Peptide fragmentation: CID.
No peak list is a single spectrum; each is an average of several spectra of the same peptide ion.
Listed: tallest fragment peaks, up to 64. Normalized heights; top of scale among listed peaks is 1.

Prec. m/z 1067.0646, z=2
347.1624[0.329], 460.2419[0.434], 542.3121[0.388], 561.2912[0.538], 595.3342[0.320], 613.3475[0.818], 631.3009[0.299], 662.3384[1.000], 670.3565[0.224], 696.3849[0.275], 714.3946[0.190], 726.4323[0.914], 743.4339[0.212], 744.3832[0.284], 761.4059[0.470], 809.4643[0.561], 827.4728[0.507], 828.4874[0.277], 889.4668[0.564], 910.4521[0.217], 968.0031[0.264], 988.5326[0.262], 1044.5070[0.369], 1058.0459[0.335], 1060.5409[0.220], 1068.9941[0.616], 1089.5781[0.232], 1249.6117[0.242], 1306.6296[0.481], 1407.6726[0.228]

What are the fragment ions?
347.16: y3, 460.24: y4, 561.29: y5, 662.34: y6, 761.41: y7, 889.47: y8, 988.53: y9, 1089.58: y10, 1249.61: y11, 1306.63: y12, 1407.67: y13, 910.45: y17++, 542.31: b5, 613.35: b6, 726.43: b7, 827.47: b8, 744.38: y7-NH3, 595.33: b6-H2O, 809.46: b8-H2O, 1058.05: parent-H2O++, 828.49: b8 isotope

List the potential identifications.
ISLVEALTGC(+57.02)TVQVTTLDGR
Probability correct: 99%

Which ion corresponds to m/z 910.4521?
The signal at m/z 910.4521 is annotated y17++: the last 17 residues (VEALTGCTVQVTTLDGR), charge 2+.